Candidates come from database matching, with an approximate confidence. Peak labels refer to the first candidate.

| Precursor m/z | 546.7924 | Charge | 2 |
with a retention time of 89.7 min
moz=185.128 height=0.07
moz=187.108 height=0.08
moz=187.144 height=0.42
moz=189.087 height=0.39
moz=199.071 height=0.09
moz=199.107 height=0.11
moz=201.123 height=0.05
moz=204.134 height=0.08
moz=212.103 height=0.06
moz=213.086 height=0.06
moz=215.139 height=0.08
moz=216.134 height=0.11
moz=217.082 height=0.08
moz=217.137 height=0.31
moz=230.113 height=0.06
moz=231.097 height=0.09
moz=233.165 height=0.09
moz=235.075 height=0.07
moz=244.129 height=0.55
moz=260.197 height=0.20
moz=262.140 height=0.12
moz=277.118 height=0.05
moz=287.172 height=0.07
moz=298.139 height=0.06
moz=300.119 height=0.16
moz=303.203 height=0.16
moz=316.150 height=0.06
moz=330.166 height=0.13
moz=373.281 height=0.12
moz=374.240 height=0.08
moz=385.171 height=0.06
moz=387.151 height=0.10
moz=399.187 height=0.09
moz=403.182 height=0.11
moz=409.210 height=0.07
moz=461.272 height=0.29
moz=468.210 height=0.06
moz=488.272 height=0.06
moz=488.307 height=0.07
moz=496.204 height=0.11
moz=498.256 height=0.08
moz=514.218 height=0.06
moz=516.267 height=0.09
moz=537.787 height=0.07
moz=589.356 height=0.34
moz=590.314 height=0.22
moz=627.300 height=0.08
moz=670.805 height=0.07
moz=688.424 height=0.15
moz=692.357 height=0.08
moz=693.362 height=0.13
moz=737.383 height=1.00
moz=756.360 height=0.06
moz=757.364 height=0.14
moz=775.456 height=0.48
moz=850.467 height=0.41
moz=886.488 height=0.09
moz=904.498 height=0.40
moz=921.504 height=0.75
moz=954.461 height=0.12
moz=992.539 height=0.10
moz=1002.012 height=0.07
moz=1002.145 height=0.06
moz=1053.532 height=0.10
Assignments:
y2 +IK	260.20
y3 +I	373.28
y4 +D	488.31
y5 +T	589.36
y6 +V	688.42
y7 +S	775.46
y8 +E	904.50
b2 +ST	189.09
y8-18	886.49
b3-18	300.12
b4-18	387.15
p-18^2	537.79
internal-ESV-18	298.14
internal-ESV	316.15
internal-TDI	330.17
internal-SVTD	403.18
Leading candidate: STESVTDIIK
ID confidence: 99%
Runners-up: none close
PTMs: none; Calculated mass: 1091.5710 Da; Mass error: -0.7 ppm; Intensity explained: 29%; Backbone bonds with an ion: 7 of 9; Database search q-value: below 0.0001; Protein match: Uncharacterized protein (CT1920, Q8KB69); Residues: 172-181; Neutral mass: 1091.570 Da
Likely interfering peptide: TAALFESAGVK/2 at m/z 547.30, with b3 244.13, y3 303.20, y4 374.24, y5 461.27, y6 590.31, y7 737.38, y8 850.47, y9 921.50, y10 992.54

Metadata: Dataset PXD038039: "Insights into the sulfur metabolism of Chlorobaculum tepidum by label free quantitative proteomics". The analysed material came from Chlorobaculum tepidum TLS. The sample: material: whole cell lysate; time: 40 hours post incubation. Protease for the digest: trypsin. Fragmentation type: HCD.